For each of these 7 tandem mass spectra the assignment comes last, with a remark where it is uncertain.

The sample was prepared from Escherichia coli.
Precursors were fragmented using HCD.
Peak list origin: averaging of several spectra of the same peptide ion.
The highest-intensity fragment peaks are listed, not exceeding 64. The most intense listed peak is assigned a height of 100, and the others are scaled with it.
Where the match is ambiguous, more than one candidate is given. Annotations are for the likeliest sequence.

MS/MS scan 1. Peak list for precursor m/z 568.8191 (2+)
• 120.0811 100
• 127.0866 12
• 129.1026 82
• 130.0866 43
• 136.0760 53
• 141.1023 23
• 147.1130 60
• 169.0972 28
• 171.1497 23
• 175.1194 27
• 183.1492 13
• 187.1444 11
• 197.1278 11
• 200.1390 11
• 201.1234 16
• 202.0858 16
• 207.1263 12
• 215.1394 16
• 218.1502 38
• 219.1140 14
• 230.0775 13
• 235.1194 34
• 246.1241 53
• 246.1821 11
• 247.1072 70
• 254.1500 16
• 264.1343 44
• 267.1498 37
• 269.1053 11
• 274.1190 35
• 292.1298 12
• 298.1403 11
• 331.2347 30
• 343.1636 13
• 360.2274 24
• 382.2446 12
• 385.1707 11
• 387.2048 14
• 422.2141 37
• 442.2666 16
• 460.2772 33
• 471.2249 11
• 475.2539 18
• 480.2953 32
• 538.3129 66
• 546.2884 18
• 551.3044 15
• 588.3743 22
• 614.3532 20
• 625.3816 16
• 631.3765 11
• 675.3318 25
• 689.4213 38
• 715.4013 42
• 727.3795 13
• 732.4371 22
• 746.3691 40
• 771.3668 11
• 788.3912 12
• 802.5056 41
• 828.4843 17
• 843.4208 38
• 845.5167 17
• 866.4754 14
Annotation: 129.1026 = y1-H2O+, 130.0866 = y1-NH3+, 136.0760 = immonium Y, 147.1130 = y1+, 200.1390 = y2-H2O+, 201.1234 = y2-NH3+, 218.1502 = y2+, 264.1343 = a2+, 274.1190 = b2-H2O+, 292.1298 = b2+, 331.2347 = y3+, 387.2048 = b3-H2O+, 442.2666 = y4-H2O+, 460.2772 = y4+, 614.3532 = y5-NH3+, 631.3765 = y5+, 715.4013 = y6-NH3+, 788.3912 = b6-H2O+, 828.4843 = y7-NH3+, 845.5167 = y7+
Potential peptides:
- QYLTK[+43.0058]ELAK (confidence 98%)
Mods: carbamylation on K5 | Chemical formula: C51H85N13O16 | Protein match: Small ribosomal subunit protein uS3 (rpsC, P0A7V3) | Position in protein: 41-49 | Taxon: Escherichia coli | Order not shown by the fragments: Q1-Y2, L3-T4

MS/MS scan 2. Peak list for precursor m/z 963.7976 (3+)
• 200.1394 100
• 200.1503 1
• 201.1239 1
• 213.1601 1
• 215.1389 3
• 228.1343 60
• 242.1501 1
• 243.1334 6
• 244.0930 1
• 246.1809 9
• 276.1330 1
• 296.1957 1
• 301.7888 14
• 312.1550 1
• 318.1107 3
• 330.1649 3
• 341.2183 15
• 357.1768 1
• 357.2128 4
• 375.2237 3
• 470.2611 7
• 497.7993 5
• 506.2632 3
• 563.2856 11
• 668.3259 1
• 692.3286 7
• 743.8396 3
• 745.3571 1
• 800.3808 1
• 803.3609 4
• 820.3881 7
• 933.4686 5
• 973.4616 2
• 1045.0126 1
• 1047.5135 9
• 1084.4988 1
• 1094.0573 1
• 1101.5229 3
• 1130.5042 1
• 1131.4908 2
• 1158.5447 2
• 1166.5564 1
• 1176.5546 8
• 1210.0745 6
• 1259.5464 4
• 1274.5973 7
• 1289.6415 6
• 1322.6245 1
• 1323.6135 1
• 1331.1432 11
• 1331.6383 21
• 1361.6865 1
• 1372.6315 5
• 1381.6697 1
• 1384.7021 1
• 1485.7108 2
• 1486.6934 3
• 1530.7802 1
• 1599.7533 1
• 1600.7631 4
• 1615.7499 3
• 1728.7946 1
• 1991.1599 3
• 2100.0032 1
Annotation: 201.1239 = a2+, 246.1809 = y2+, 312.1550 = int(IES-H2O), 318.1107 = int(EGM), 330.1649 = int(IES), 357.1768 = int(DQL), 357.2128 = y3-H2O+, 375.2237 = y3+, 470.2611 = int(DQLL), 506.2632 = y4+, 563.2856 = y5+, 692.3286 = y6+, 803.3609 = y7-NH3+, 820.3881 = y7+, 933.4686 = y8+, 1045.0126 = y18++, 1047.5135 = y9+, 1158.5447 = y10-H2O+, 1166.5564 = y20++, 1176.5546 = y10+, 1210.0745 = y21++, 1274.5973 = y22++, 1289.6415 = y11+, 1331.1432 = y23++, 1331.6383 = y23++ isotope, 1384.7021 = y12-H2O+, 1530.7802 = y13+
Potential peptides:
- [+58.0055]-AVIESENSAERDQLLENLQEGMEVK (confidence 99%)
Mods: carboxymethylation on the N-terminus | Chemical formula: C119H197N33O48S | Protein match: Small ribosomal subunit protein bS1 (rpsA, P0AG67) | Position in protein: 172-196 | Taxon: Escherichia coli | Order not shown by the fragments: A1-V2, E6-N7, S8-D12, Q13-L14, V24-K25

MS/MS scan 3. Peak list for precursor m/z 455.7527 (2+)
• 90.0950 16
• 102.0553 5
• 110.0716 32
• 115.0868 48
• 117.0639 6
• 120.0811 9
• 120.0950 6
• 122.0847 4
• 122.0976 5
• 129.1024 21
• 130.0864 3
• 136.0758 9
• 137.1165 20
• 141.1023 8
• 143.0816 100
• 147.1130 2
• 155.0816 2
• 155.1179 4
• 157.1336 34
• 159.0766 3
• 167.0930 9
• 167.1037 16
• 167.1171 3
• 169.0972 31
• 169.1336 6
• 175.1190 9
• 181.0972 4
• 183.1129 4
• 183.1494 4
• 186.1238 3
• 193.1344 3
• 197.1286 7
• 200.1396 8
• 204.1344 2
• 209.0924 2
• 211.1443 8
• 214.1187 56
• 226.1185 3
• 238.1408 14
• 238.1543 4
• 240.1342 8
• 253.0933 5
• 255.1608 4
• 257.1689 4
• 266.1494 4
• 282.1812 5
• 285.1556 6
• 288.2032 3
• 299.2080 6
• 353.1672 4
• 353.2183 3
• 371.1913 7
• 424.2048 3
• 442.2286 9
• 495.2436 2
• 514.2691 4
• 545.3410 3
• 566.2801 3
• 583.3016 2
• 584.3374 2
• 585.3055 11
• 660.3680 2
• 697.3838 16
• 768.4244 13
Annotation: 115.0868 = a2+, 143.0816 = b2+, 167.1171 = y1-H2O+, 186.1238 = a3+, 214.1187 = b3+, 238.1543 = y2-H2O+, 371.1913 = y3+, 442.2286 = y4+, 697.3838 = y7+, 768.4244 = y8+
Potential peptides:
- AAALAAADAR[+10.0083] (confidence 90%)
Mods: a heavy SILAC label on R10 | Chemical formula: C31[13C]6H65N9[15N]4O13 | Protein match: Bifunctional aldehyde-alcohol dehydrogenase AdhE (adhE, P0A9Q7) | Position in protein: 37-46 | Taxon: Escherichia coli | Order not shown by the fragments: L4-A6, D8-R10

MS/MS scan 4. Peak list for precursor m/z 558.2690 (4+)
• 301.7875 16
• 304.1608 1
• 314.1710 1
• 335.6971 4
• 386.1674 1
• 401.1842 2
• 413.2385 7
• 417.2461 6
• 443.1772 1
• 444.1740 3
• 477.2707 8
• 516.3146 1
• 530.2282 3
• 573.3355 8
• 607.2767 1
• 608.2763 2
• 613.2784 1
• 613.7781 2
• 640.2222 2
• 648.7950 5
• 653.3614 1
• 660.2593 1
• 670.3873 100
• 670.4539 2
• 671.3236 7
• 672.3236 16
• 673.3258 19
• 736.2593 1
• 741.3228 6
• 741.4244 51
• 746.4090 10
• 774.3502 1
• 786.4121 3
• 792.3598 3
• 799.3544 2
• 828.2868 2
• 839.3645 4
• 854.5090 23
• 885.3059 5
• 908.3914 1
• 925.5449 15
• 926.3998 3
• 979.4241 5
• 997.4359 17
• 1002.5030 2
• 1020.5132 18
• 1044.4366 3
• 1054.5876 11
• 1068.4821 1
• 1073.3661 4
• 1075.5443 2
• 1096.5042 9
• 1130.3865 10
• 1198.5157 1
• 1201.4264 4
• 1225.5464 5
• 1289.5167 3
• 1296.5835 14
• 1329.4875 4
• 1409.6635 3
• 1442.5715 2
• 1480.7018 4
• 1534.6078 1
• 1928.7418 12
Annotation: 304.1608 = y2+, 314.1710 = int(EAI), 335.6971 = y6++, 413.2385 = int(VEAI), 417.2461 = y3+, 516.3146 = y4+, 573.3355 = y5+, 653.3614 = y6-NH3+, 670.3873 = y6+, 741.4244 = y7+, 839.3645 = b8+, 854.5090 = y8+, 908.3914 = b9-H3PO4+, 925.5449 = y9+, 979.4241 = b10-H3PO4+, 1054.5876 = y10+
Potential peptides:
- GPLDHDGFS[+79.9663]AVEAIAPGVIER (confidence 99%)
Mods: phosphorylation on S9 | Chemical formula: C95H149N26O34P | Protein match: ATP synthase subunit alpha (atpA, P0ABB0) | Position in protein: 119-139 | Taxon: Escherichia coli | Order not shown by the fragments: G1-F8, S9-V11, E20-R21

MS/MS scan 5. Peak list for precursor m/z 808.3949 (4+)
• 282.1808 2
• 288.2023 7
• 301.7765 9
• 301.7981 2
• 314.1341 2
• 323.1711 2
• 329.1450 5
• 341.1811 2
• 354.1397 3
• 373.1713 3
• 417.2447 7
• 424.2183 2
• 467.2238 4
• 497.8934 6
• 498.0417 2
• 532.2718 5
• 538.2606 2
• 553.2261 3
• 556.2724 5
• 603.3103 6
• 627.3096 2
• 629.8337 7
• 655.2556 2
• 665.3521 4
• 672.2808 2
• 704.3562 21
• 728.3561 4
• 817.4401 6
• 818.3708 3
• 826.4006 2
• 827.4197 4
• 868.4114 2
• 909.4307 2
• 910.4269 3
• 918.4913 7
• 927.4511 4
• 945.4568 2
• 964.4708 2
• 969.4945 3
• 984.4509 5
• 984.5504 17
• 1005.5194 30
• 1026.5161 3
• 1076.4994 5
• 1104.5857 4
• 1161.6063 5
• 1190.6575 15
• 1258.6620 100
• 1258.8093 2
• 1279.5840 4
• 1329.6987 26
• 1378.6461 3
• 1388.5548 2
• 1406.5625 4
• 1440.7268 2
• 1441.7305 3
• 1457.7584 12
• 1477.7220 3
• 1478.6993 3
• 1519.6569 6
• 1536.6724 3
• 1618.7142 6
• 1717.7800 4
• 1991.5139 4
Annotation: 288.2023 = y2+, 329.1450 = int(AEQ), 341.1811 = int(PGVS), 417.2447 = y3+, 532.2718 = y4+, 603.3103 = y5+, 629.8337 = y12++, 665.3521 = y13++, 704.3562 = y6+, 817.4401 = y7+, 918.4913 = y8+, 1005.5194 = y9+, 1104.5857 = y10+, 1161.6063 = y11+, 1258.6620 = y12+, 1329.6987 = y13+, 1440.7268 = y14-NH3+, 1441.7305 = y14-NH3+ isotope, 1457.7584 = y14+
Potential peptides:
- VSHDDTIVVT[+79.9663]AAEQNLQAPGVSTITADEIR (confidence 75%)
- VSHDDT[+79.9663]IVVTAAEQNLQAPGVSTITADEIR (confidence 10%)
- VS[+79.9663]HDDTIVVTAAEQNLQAPGVSTITADEIR (confidence 5%)
The site of the modification is ambiguous.
Protein match: Ferrienterobactin receptor (fepA, P05825) | Position in protein: 30-59 | Taxon: Escherichia coli

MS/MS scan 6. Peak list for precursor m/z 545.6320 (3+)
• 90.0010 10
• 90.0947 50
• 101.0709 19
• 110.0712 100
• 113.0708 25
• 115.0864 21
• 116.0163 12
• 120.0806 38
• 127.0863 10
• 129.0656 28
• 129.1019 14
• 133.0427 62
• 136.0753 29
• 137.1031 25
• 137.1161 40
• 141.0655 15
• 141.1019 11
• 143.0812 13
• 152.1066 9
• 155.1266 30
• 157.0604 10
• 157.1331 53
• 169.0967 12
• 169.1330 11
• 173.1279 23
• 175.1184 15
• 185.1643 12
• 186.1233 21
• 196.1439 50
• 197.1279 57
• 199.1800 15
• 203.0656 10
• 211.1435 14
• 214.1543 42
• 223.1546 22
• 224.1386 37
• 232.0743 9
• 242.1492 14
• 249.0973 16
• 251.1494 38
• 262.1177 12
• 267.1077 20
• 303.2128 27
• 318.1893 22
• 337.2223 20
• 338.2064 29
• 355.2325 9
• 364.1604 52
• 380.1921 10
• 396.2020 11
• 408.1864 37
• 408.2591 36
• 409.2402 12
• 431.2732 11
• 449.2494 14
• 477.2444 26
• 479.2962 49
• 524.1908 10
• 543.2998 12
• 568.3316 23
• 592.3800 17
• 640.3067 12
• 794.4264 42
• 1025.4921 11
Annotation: 101.0709 = a1+, 110.0712 = immonium H, 133.0427 = immonium C(cam), 136.0753 = immonium Y, 137.1161 = y1-H2O+, 155.1266 = y1+, 214.1543 = a2+, 224.1386 = b2-H2O+, 242.1492 = b2+, 318.1893 = y2+, 337.2223 = b3-H2O+, 338.2064 = b3-NH3+, 355.2325 = b3+, 364.1604 = int(PEH), 380.1921 = int(EHL), 408.2591 = b4-H2O+, 409.2402 = b4-NH3+, 431.2732 = y3+, 477.2444 = int(PEHL), 479.2962 = b5-H2O+, 524.1908 = int(C[+57.0215]PEH), 568.3316 = y4+, 592.3800 = b6-H2O+, 640.3067 = int(PEHLY), 794.4264 = y6+, 1025.4921 = y8+
Potential peptides:
- QLLAALAC[+57.0215]PEHLYK[+8.0142] (confidence 99%)
Mods: carbamidomethylation on C8 and a heavy SILAC label on K14 | Chemical formula: C68[13C]6H119N17[15N]2O20S | Protein match: NH(3)-dependent NAD(+) synthetase (nadE, P18843) | Position in protein: 194-207 | Taxon: Escherichia coli | Order not shown by the fragments: Q1-L2, A4-L6, A7-C8, P9-E10

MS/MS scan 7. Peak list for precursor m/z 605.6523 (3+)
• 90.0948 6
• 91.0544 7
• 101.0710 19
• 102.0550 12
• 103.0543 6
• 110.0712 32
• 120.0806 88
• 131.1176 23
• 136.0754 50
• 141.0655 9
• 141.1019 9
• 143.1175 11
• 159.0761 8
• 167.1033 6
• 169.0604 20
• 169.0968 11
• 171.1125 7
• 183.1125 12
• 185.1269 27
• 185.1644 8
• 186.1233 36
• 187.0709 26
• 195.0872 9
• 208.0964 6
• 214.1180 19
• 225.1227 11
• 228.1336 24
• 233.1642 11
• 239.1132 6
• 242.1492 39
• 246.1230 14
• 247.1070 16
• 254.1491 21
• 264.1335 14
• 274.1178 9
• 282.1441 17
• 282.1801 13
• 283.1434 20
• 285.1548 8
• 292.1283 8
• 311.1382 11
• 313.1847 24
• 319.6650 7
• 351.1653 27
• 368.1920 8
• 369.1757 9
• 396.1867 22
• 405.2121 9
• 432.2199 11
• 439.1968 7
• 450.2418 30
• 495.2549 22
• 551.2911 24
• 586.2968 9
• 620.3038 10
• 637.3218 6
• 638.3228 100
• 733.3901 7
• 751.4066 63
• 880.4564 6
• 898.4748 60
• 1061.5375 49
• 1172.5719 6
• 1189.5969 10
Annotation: 101.0710 = immonium Q, 102.0550 = a1+, 110.0712 = immonium H, 120.0806 = immonium F, 136.0754 = immonium Y, 143.1175 = int(GL-CO), 159.0761 = a2+, 169.0604 = b2-H2O+, 171.1125 = int(GL), 185.1269 = y1+, 186.1233 = int(NV-CO), 187.0709 = b2+, 195.0872 = int(HG), 214.1180 = int(NV), 228.1336 = int(LN), 239.1132 = int(TH), 242.1492 = int(LQ), 264.1335 = int(QY-CO), 282.1441 = b3-H2O+, 283.1434 = int(YF-CO), 285.1548 = int(GLN), 292.1283 = int(QY), 311.1382 = int(YF), 313.1847 = y3+, 319.6650 = y6++, 396.1867 = b4-H2O+, 405.2121 = int(LQY), 439.1968 = int(QYF), 450.2418 = y4+, 495.2549 = b5-H2O+, 551.2911 = y5+, 586.2968 = y10-H2O++, 638.3228 = y6+, 733.3901 = y7-H2O+, 751.4066 = y7+, 880.4564 = y8-H2O+, 898.4748 = y8+, 1061.5375 = y9+, 1172.5719 = y10-NH3+, 1189.5969 = y10+
Potential peptides:
- EGLNVLQYFISTHGAR[+10.0083] (confidence 99%)
Mods: a heavy SILAC label on R16 | Chemical formula: C75[13C]6H125N19[15N]4O24 | Protein match: DNA-directed RNA polymerase subunit beta' (rpoC, P0A8T7) | Position in protein: 765-780 | Taxon: Escherichia coli | Order not shown by the fragments: E1-G2, L3-L6, G14-A15